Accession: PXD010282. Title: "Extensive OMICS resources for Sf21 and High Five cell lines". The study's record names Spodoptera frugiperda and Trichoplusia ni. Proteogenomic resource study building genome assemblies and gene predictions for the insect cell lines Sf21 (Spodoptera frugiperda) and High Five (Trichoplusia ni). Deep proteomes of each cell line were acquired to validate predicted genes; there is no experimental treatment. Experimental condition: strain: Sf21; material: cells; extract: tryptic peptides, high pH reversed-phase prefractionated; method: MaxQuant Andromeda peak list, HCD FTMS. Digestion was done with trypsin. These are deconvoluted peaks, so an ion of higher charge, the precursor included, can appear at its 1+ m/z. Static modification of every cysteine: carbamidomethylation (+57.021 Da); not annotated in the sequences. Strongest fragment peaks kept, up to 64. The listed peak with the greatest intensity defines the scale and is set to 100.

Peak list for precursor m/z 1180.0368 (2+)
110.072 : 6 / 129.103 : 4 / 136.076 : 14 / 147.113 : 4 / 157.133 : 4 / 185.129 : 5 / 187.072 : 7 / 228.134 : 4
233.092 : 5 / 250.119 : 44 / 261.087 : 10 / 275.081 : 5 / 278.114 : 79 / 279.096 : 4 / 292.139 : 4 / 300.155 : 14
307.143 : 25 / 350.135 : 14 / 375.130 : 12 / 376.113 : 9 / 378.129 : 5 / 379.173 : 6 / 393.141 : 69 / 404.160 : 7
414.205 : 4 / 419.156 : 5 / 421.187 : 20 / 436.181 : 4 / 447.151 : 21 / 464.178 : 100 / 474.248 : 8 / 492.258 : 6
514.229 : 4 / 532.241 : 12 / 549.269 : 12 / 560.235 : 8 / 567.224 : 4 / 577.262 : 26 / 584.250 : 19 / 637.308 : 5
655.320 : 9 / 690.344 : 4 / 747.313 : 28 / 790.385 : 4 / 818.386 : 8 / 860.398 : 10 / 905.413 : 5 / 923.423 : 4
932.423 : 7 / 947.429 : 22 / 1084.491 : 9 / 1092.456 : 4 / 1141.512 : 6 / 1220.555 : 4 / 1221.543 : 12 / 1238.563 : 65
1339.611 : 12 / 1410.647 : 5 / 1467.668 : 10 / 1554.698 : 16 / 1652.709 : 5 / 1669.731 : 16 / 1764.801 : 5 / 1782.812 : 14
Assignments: immonium H 110.072, y1-H2O 129.103, immonium Y 136.076, y1 147.113, internal-AI-CO 157.133, internal-AI 185.129, internal-DA 187.072, a2 250.119, b2-NH3 261.087, internal-NC 275.081, b2 278.114, internal-YD 279.096, internal-PGH 292.139, internal-DAI 300.155, y2 307.143, internal-YDA 350.135, b3-H2O 375.130, b3-NH3 376.113, internal-PGHS 379.173, b3 393.141, y3-NH3 404.160, y3 421.187, a4 436.181, b4-NH3 447.151, b4 464.178, internal-PGHSI 492.258, a5 549.269, b5-NH3 560.235, y4-NH3 567.224, b5 577.262, y4 584.250, internal-PGHSIY 655.320, b6 690.344, y5 747.313, y6 860.398, y7 947.429, y8 1084.491, y9 1141.512, y10-H2O 1220.555, y10-NH3 1221.543, y10 1238.563, y11 1339.611, y12 1410.647, y13 1467.668, y14 1554.698, y15-NH3 1652.709, y15 1669.731, y16-H2O 1764.801, y16 1782.812
Suggested sequence: NYDAIIDSGATPGHSIYYNCK
P(correct): 99%
Modifications: only the fixed ones; Elemental formula: C103H151N27O35S; Precursor error: +0.2 ppm; Organism: Spodoptera frugiperda; Order not shown by the fragments: N1-Y2